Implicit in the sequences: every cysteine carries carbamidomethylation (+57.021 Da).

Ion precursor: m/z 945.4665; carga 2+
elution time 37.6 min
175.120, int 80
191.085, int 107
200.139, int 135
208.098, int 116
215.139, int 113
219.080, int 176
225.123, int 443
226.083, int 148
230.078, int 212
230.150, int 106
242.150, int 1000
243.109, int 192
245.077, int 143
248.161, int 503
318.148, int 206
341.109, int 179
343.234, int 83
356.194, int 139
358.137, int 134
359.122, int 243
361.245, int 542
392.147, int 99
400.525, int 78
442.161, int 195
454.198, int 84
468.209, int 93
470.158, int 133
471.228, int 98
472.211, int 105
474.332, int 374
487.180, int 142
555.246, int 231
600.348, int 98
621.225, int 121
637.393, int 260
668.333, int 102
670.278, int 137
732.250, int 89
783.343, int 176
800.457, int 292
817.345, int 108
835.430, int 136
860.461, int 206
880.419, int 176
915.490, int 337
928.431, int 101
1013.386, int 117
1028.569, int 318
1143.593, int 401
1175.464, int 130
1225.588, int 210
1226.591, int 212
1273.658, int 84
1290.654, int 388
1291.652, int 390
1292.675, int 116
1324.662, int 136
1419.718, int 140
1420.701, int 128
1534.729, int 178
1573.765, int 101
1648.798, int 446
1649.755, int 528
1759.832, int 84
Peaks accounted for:
- y2, 248.161
- y3, 361.245
- y4, 474.332
- y5, 637.393
- y6, 800.457
- y7, 915.490
- y8, 1028.569
- y9, 1143.593
- y10, 1290.654
- y11, 1419.718
- y12, 1534.729
- y13, 1648.798
- b2, 242.150
- b3, 356.194
- b4, 471.228
- y2-H2O, 230.150
- y3-H2O, 343.234
- y10-NH3, 1273.658
- y14-NH3, 1759.832
- y14-NH3 2+, 880.419
- b2-NH3, 225.123
- b4-NH3, 454.198
- IT internal, 215.139
- ND internal, 230.078
- QN internal, 243.109
- DE internal, 245.077
- NDE-H2O internal, 341.109
- QND internal, 358.137
- NDE internal, 359.122
- DEF internal, 392.147
- DYY internal, 442.161
- QNDE internal, 487.180
- LDYY internal, 555.246
- y10 M+1, 1291.652
Sequence: IQNDEFDLDYYIITK
Confidence: 0.99
PTMs: none | Molecular formula: C87H128N18O29 | Calculated mass: 1888.9095 Da | Error: +4.8 ppm | Intensity explained: 67% | Bond coverage: 12 of 14 | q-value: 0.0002

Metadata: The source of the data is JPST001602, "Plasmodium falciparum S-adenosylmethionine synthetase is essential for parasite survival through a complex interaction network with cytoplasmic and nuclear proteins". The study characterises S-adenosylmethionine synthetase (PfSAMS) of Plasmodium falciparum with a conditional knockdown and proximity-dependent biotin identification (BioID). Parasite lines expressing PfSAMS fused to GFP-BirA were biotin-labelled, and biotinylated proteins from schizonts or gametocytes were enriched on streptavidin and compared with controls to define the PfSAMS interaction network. The sample: organism: Plasmodium falciparum; strain: NF54; extract: streptavidin pull-down of biotinylated proteins; method: nanoLC-MS/MS Orbitrap Exploris 480 DDA positive mode. Digestion was done with trypsin. Fragmentation by HCD.